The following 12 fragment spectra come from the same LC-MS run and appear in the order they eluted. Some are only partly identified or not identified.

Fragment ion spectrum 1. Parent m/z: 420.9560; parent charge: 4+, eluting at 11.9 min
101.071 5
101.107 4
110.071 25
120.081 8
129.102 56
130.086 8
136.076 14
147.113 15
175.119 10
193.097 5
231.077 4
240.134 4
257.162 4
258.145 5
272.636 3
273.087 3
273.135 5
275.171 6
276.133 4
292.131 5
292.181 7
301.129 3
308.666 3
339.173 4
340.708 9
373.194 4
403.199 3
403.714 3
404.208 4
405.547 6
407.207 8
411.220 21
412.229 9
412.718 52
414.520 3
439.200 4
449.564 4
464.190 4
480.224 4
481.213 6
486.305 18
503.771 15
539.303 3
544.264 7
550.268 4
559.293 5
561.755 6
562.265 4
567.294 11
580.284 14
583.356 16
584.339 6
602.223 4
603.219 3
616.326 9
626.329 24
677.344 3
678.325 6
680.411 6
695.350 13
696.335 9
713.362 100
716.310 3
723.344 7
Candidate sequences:
#1 NGYDPQYGARPMRR | fairly high
Calculated monoisotopic mass: 1679.7951 Da
Precursor mass error: -0.1 ppm
Bonds covered: 5 of 13
From protein: ATPase AAA-2 domain protein (Amuc_0059, B2ULB6)
Position in protein: 784-797
Species: Akkermansia muciniphila
Ion assignments: 411.22 [y10+++] | 503.77 [y8++] | 136.08 [immonium Y] | 175.12 [y1] | 616.33 [y10++] | 561.76 [b10++] | 101.07 [immonium Q] | 559.29 [y9-NH3++] | 449.56 [y11+++]
Probably mixed in: QSHGAVPPPTLR [z=3] - 481.21 [b5] | 486.31 [y4] | 580.28 [b6] | 583.36 [y5] | 680.41 [y6]

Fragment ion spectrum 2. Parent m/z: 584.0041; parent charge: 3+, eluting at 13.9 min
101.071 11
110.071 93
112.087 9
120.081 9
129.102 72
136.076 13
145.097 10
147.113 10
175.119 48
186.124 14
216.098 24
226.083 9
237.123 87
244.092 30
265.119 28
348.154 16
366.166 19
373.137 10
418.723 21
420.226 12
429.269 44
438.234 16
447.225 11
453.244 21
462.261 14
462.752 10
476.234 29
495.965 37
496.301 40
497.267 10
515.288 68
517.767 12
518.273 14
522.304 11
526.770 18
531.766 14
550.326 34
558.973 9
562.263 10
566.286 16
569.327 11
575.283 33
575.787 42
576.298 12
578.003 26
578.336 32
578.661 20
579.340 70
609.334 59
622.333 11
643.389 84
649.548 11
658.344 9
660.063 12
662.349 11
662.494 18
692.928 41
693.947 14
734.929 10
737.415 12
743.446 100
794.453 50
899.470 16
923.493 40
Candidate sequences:
#1 TYTVKKGDTLGAIARR | fairly high
Calculated monoisotopic mass: 1748.9897 Da
Precursor mass error: +0.4 ppm
Bonds covered: 6 of 15
From protein: Peptidoglycan-binding LysM (Amuc_0821, B2UQB9)
Position in protein: 118-133
Species: Akkermansia muciniphila
Ion assignments: 743.45 [y14++] | 237.12 [a2] | 579.34 [y11++] | 515.29 [y10++] | 609.33 [b12-H2O++] | 175.12 [y1] | 429.27 [y8++] | 692.93 [y13++] | 496.30 [y14+++ 13C] | 495.97 [y14+++] | 578.34 [p-H2O+++ 13C] | 265.12 [b2] | 578.00 [p-H2O+++] | 366.17 [b3] | 438.23 [b8-H2O++] | 348.15 [b3-H2O] | 186.12 [internal KG] | 136.08 [immonium Y] | 576.30 [b5-NH3] | 447.23 [b4-H2O] | 734.93 [y14-NH3++] | 112.09 [immonium R-NH3]

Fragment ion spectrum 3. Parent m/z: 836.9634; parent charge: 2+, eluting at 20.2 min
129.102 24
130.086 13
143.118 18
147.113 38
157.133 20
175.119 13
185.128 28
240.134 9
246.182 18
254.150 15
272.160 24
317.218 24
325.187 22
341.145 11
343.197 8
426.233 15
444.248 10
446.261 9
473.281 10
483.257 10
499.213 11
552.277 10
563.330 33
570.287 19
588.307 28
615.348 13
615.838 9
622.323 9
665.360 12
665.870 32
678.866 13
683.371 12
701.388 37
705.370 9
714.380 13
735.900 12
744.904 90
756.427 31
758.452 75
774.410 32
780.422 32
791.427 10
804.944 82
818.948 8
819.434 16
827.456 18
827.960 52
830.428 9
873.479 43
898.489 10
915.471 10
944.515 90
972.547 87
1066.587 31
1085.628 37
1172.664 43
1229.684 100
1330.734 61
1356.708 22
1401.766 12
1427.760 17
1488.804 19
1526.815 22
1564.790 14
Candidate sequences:
#1 LASATGSIVDGRVEAVK | high
Calculated monoisotopic mass: 1671.9155 Da
Precursor mass error: -2.0 ppm
Bonds covered: 14 of 16
From protein: Uncharacterized protein (Amuc_1493, B2UL42)
Position in protein: 80-96
Species: Akkermansia muciniphila
Ion assignments: 1229.68 [y12] | 744.90 [y15++] | 972.55 [y9] | 758.45 [y7] | 1330.73 [y13] | 827.96 [p-H2O++] | 873.48 [y8] | 1172.66 [y11] | 147.11 [y1] | 701.39 [b8] | 1085.63 [y10] | 665.87 [y13++] | 780.42 [y16++] | 185.13 [b2] | 317.22 [y3] | 129.10 [y1-H2O] | 272.16 [b3] | 1356.71 [b14] | 1526.82 [b16] | 325.19 [b4-H2O] | 157.13 [a2] | 1488.80 [y15] | 570.29 [b7-H2O] | 246.18 [y2] | 1427.76 [b15] | 254.15 [b3-H2O] | 426.23 [b5-H2O] | 615.35 [y12++] | 130.09 [y1-NH3] | 678.87 [b14++] | 714.38 [b15++] | 1401.77 [y14] | 683.37 [b8-H2O] | 735.90 [y15-H2O++] | 915.47 [b10] | 483.26 [b6-H2O] | 444.25 [b5] | 446.26 [y4] | 705.37 [b15-H2O++] | 343.20 [b4]

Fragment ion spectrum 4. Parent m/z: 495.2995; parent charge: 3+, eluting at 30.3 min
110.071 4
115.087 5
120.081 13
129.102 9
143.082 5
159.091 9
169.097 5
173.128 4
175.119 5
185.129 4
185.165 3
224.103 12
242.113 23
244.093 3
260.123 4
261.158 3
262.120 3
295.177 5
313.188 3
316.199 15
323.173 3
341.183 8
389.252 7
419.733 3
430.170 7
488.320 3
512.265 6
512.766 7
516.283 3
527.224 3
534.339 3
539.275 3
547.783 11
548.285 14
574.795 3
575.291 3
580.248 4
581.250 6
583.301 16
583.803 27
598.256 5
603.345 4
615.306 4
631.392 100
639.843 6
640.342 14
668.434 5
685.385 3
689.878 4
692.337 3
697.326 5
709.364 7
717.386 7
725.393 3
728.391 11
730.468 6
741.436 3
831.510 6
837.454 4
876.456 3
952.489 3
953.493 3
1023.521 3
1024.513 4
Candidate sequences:
#1 KLIELAVNDVTLR | fairly high
Calculated monoisotopic mass: 1482.8770 Da
Precursor mass error: -0.2 ppm
Bonds covered: 6 of 12
From protein: DNA gyrase subunit B (gyrB, B2URM5)
Position in protein: 589-601
Species: Akkermansia muciniphila
Ion assignments: 389.25 [y3] | 717.39 [y6] | 668.43 [b6] | 175.12 [y1] | 603.35 [y5] | 488.32 [y4]
Probably mixed in: QDWPAVIAAADKYRENK [z=4] - 244.09 [b2] | 261.16 [y2] | 430.17 [b3] | 527.22 [b4] | 697.33 [b6] | 709.36 [y5] | 837.45 [y6] | 952.49 [b9] | 1023.52 [b10]

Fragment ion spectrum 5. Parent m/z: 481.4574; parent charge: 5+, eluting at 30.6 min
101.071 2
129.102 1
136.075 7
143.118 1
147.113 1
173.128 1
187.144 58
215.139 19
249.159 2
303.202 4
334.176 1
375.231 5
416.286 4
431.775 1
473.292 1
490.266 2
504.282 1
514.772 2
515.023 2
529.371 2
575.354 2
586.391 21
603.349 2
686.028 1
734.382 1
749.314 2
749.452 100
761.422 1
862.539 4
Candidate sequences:
#1 LYAPLFRMEEYKKPEFSVR | low
Ion assignments: 136.08 [immonium Y] | 249.16 [a2] | 686.03 [y16+++] | 734.38 [y6]
Probably mixed in: TLYGIIGVK [z=2] - 147.11 [y1] | 215.14 [b2] | 303.20 [y3] | 416.29 [y4] | 529.37 [y5] | 586.39 [y6] | 749.45 [y7] | 862.54 [y8]

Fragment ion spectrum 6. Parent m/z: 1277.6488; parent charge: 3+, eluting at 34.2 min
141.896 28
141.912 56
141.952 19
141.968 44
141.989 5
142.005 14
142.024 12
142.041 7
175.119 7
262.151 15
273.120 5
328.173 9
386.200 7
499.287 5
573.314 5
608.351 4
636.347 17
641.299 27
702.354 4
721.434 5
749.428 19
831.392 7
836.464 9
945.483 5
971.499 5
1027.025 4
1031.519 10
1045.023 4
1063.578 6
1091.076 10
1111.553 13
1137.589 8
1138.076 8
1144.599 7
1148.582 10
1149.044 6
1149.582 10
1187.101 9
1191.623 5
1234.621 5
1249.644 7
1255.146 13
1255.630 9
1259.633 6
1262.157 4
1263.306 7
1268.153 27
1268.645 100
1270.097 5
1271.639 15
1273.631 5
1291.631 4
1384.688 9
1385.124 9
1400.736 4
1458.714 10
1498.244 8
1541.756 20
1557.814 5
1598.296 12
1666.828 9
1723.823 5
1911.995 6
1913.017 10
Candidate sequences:
#1 TGNLLHLSGGISVNGDDKYFGKVGQELTVEEGQAAAR | high
Calculated monoisotopic mass: 3829.9235 Da
Precursor mass error: +0.3 ppm
Bonds covered: 23 of 36
From protein: Endoribonuclease L-PSP (Amuc_1705, B2UMG7)
Position in protein: 34-70
Species: Akkermansia muciniphila
Ion assignments: 1541.76 [y30++] | 749.43 [b7] | 636.35 [b6] | 1271.64 [p-H2O+++] | 1598.30 [y31++] | 1091.08 [y20++] | 1458.71 [y14] | 1148.58 [y21++] | 1031.52 [y10] | 1666.83 [y32++] | 1187.10 [b23++] | 1255.63 [y12-H2O] | 836.46 [b8] | 1384.69 [y26++] | 1137.59 [b22++] | 1498.24 [y29++] | 1144.60 [y11] | 831.39 [y8] | 175.12 [y1] | 386.20 [b4] | 1063.58 [b11] | 273.12 [b3] | 1557.81 [y15] | 573.31 [y6] | 499.29 [b5] | 1234.62 [y23++] | 971.50 [b19++] | 1273.63 [y12] | 945.48 [y18++] | 721.43 [a7] | 1045.02 [b20++] | 1291.63 [y24++] | 702.35 [y7] | 608.35 [a6] | 1400.74 [b27++] | 1027.03 [y19++]

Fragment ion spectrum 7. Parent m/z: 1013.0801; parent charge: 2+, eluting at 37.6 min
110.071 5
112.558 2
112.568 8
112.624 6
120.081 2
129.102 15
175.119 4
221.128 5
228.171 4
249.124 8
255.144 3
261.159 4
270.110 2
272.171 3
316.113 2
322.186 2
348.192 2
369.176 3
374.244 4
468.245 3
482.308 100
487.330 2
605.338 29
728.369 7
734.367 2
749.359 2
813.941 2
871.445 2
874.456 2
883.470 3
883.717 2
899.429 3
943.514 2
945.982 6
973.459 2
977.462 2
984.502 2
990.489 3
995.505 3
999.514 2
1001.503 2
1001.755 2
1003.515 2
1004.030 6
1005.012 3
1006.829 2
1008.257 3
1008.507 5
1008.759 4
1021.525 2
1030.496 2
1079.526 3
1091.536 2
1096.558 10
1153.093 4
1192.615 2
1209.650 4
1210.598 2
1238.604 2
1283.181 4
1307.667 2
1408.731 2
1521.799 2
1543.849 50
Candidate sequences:
#1 LFIILTDGSIARQDPLPR | fairly high
Calculated monoisotopic mass: 2024.1419 Da
Precursor mass error: +1.9 ppm
Bonds covered: 7 of 17
From protein: TPR repeat-containing protein (Amuc_1776, B2UMN8)
Position in protein: 40-57
Species: Akkermansia muciniphila
Ion assignments: 482.31 [y4] | 1543.85 [b14] | 605.34 [y11++] | 175.12 [y1] | 374.24 [b3] | 261.16 [b2] | 255.14 [y2-NH3] | 272.17 [y2] | 1521.80 [y14-NH3] | 487.33 [b4] | 120.08 [immonium F] | 1307.67 [y12-NH3]

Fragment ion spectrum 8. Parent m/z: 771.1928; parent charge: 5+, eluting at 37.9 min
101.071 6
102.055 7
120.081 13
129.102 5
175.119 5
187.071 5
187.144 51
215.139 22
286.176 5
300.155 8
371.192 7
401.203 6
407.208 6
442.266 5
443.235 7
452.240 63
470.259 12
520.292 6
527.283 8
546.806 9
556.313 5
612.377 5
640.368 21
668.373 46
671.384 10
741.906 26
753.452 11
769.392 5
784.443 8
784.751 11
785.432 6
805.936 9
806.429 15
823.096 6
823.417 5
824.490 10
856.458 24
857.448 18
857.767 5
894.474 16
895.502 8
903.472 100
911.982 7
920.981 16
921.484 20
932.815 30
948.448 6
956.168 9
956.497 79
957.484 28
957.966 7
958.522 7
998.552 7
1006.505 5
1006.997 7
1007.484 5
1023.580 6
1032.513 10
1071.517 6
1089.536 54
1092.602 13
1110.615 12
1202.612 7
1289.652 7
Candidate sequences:
#1 IAETEKYAHVTFFFNGGVETQFPGEDRILVPSPR | low
Ion assignments: 668.37 [y12++] | 741.91 [y13++] | 856.46 [y15++] | 921.48 [y16++ 13C] | 920.98 [y16++] | 120.08 [immonium F] | 805.94 [y14++] | 911.98 [y16-H2O++] | 102.06 [immonium E] | 948.45 [b17-NH3++] | 101.07 [immonium Q] | 175.12 [y1] | 1006.51 [b18++] | 769.39 [b13++] | 286.18 [a3]
Probably mixed in: IGEAVGIIAAQSIGEPGTQLTMR [z=3] - 300.16 [b3] | 371.19 [b4] | 407.21 [y3] | 470.26 [b5] | 520.29 [y4] | 527.28 [b6] | 640.37 [b7] | 753.45 [b8] | 824.49 [b9] | 903.47 [y8] | 1023.58 [b11] | 1032.51 [y9] | 1089.54 [y10] | 1110.62 [b12] | 1202.61 [y11] | 1289.65 [y12]

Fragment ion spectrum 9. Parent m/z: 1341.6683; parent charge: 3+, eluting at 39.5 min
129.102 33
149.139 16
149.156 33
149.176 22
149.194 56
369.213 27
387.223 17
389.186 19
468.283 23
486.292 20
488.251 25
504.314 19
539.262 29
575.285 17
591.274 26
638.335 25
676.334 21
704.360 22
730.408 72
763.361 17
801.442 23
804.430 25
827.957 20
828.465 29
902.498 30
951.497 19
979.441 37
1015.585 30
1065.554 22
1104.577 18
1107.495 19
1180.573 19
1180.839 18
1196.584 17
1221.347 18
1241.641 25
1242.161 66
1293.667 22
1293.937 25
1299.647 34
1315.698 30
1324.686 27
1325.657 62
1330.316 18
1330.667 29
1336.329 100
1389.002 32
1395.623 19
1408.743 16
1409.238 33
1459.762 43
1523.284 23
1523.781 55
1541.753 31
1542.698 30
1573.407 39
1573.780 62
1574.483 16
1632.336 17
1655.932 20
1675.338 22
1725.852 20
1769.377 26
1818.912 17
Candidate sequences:
#1 KMEVSTSTDGATWFPLAATENMPKEWVITAPEGTKAK | fairly high
Calculated monoisotopic mass: 4021.9805 Da
Precursor mass error: +0.6 ppm
Bonds covered: 15 of 36
From protein: Tetratricopeptide TPR_2 repeat protein (Amuc_0025, B2UL83)
Position in protein: 717-753
Species: Akkermansia muciniphila
Ion assignments: 730.41 [y7] | 979.44 [b9] | 129.10 [y1-H2O] | 1015.59 [y10] | 902.50 [y9] | 828.47 [y15++ 13C] | 1241.64 [y23++] | 488.25 [b4] | 801.44 [y8] | 1065.55 [y19++] | 676.33 [b6] | 827.96 [y15++] | 1107.50 [b11] | 389.19 [b3] | 504.31 [y5] | 763.36 [b7] | 575.29 [b5]

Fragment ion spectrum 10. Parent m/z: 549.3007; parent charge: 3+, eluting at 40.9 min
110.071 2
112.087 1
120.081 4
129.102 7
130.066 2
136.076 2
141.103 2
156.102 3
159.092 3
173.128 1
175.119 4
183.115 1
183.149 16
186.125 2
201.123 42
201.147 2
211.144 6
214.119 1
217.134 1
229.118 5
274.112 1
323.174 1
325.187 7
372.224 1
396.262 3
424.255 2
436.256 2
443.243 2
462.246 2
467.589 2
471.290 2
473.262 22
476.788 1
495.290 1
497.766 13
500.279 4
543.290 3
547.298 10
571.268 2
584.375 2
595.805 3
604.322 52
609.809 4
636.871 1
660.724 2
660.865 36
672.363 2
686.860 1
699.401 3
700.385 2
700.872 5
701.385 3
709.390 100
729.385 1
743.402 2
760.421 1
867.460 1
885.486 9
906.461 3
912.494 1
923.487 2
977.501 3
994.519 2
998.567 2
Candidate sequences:
#1 DIPLNVAYAMLNRR | high
Calculated monoisotopic mass: 1644.8770 Da
Precursor mass error: +2.0 ppm
Bonds covered: 8 of 13
From protein: Peptidase M16 domain protein (Amuc_0576, B2UPD6)
Position in protein: 284-297
Species: Akkermansia muciniphila
Ion assignments: 709.39 [y12++] | 604.32 [y10++] | 201.12 [a2] | 660.87 [y11++] | 473.26 [y12+++] | 183.15 [internal IP-CO] | 497.77 [y8++] | 547.30 [y9++] | 325.19 [internal PLN] | 211.14 [internal IP] | 700.87 [y12-NH3++] | 229.12 [b2] | 175.12 [y1] | 977.50 [y8-NH3] | 595.81 [y10-NH3++] | 906.46 [y7-NH3] | 543.29 [p-H2O+++] | 743.40 [y6-NH3] | 672.36 [y5-NH3] | 424.26 [internal PLNV] | 462.25 [y7++] | 994.52 [y8] | 136.08 [immonium Y] | 923.49 [y7] | 186.13 [internal NV-CO] | 112.09 [immonium R-NH3] | 760.42 [y6] | 214.12 [internal NV] | 495.29 [internal PLNVA]

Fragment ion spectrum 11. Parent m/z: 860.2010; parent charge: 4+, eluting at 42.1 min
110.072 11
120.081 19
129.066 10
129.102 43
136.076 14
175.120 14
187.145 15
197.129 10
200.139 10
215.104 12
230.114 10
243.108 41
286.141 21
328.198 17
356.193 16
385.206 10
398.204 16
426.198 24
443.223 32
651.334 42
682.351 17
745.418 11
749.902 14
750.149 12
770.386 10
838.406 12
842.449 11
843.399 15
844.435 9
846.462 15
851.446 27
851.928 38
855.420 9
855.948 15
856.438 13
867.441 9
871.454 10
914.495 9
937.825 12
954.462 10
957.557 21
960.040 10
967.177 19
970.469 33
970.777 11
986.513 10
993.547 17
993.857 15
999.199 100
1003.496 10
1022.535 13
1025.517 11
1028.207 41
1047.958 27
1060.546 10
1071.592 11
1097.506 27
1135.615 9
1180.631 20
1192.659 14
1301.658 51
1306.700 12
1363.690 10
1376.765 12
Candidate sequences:
#1 GANLSPSAQNDLEVAKIMALIPDKDWNGVKSR | fairly high
Calculated monoisotopic mass: 3436.7773 Da
Precursor mass error: -0.7 ppm
Bonds covered: 10 of 31
From protein: Tetratricopeptide repeat protein (Amuc_0543, B2UP11)
Position in protein: 148-179
Species: Akkermansia muciniphila
Ion assignments: 999.20 [y27+++] | 1301.66 [y11] | 651.33 [y11++] | 243.11 [b3] | 1028.21 [y28+++] | 443.22 [b5] | 426.20 [b5-NH3] | 328.20 [a4] | 356.19 [b4] | 846.46 [y7] | 855.95 [p-NH3++++] | 175.12 [y1] | 856.44 [y15-H2O++] | 937.83 [y25+++] | 1306.70 [y23++] | 129.07 [b2] | 1060.55 [b21-NH3++] | 871.45 [y23+++] | 385.21 [internal LSPS] | 1135.62 [y20++]

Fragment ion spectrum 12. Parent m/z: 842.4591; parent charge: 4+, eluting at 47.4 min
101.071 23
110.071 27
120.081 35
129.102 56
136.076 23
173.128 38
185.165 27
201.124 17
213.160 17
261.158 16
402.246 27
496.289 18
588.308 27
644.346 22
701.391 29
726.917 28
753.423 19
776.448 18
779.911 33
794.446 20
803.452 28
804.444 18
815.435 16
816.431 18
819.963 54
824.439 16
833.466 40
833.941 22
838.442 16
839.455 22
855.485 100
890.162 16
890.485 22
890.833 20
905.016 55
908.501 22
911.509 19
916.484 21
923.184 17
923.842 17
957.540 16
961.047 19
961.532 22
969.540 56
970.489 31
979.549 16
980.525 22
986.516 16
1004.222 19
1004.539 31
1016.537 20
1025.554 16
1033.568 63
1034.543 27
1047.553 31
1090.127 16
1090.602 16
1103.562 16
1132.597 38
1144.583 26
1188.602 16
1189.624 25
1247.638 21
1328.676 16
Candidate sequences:
#1 VISGVGMPQFTAIQEVASVARPAGVTVIADGGIR | fairly high
Calculated monoisotopic mass: 3365.8129 Da
Precursor mass error: -1.7 ppm
Bonds covered: 16 of 33
From protein: Inosine-5'-monophosphate dehydrogenase (guaB, B2UQ38)
Position in protein: 308-341
Species: Akkermansia muciniphila
Ion assignments: 855.49 [y18++] | 1033.57 [y21++] | 969.54 [y20++] | 905.02 [y19++] | 819.96 [y17++] | 833.47 [y25+++] | 173.13 [internal IS-CO] | 120.08 [immonium F] | 701.39 [y7] | 726.92 [y15++] | 588.31 [y6] | 402.25 [y4] | 185.17 [a2] | 101.07 [immonium Q] | 908.50 [y27+++] | 644.35 [b7] | 1016.54 [b10] | 961.05 [y20-NH3++] | 1004.22 [y30+++] | 776.45 [y16++] | 213.16 [b2] | 201.12 [internal IS] | 1090.13 [y22++] | 1188.60 [b12]

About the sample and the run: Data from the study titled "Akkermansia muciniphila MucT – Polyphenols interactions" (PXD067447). Source organism: Akkermansia muciniphila ATCC BAA-835. Proteins were digested with trypsin. Precursors were fragmented using HCD; instrument: Orbitrap Exploris 480.